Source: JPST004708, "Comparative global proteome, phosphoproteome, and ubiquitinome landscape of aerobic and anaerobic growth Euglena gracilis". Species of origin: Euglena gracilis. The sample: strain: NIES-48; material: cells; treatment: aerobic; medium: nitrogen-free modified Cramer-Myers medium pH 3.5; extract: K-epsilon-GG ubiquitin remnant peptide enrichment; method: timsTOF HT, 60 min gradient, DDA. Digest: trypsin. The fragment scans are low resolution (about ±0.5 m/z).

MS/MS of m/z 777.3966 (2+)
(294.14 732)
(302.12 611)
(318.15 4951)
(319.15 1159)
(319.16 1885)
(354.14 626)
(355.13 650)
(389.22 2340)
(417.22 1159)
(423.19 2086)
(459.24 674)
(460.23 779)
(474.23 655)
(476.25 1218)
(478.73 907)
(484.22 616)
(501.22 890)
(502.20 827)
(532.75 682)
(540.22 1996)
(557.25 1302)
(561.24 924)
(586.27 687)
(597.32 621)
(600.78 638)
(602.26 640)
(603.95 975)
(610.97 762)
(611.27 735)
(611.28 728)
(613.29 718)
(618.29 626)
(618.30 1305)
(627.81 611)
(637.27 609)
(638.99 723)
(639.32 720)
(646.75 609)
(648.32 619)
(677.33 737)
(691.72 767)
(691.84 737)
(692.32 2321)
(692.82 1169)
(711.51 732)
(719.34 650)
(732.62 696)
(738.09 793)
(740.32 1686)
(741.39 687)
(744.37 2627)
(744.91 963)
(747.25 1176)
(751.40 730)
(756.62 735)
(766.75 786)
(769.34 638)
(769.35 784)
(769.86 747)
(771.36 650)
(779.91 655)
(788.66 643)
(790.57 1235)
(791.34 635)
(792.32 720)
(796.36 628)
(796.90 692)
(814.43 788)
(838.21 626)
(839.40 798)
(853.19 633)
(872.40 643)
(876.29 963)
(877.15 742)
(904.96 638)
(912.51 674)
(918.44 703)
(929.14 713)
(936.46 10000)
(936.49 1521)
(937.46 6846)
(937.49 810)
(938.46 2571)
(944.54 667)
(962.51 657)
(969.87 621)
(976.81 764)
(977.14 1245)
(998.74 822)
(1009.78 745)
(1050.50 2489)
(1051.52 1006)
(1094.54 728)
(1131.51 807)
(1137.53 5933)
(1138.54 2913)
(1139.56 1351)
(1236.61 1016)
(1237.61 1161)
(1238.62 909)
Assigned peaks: {"423.19": "y3 +FEK", "611.27": "y5 +TS", "740.32": "y6 +E", "839.40": "y7 +V", "936.46": "y8 +P", "1050.50": "y9 +N", "1137.53": "y10 +S", "1236.61": "y11 +V", "692.32": "y12^2 +F", "318.15": "b3 +VAF", "417.22": "b4 +V", "618.30": "b6 +SN", "814.43": "b8 +PV", "1131.51": "b11 +ETS", "918.44": "y8-H2O", "796.36": "b8-H2O", "389.22": "a4", "476.25": "a5", "741.39": "y6 13C", "1051.52": "y9 13C", "1138.54": "y10 13C"}
Possible peptides:
#1 VAFVSNPVETSFEK [99%]
Chemical formula: C71H108N16O23
Calculated monoisotopic mass: 1552.7773 Da
Mass error: +0.9 ppm
Explained intensity: 38%
Bond coverage: 9 of 13
Protein match: Photosystem I P700 chlorophyll a apoprotein A1 (psaA, P19430)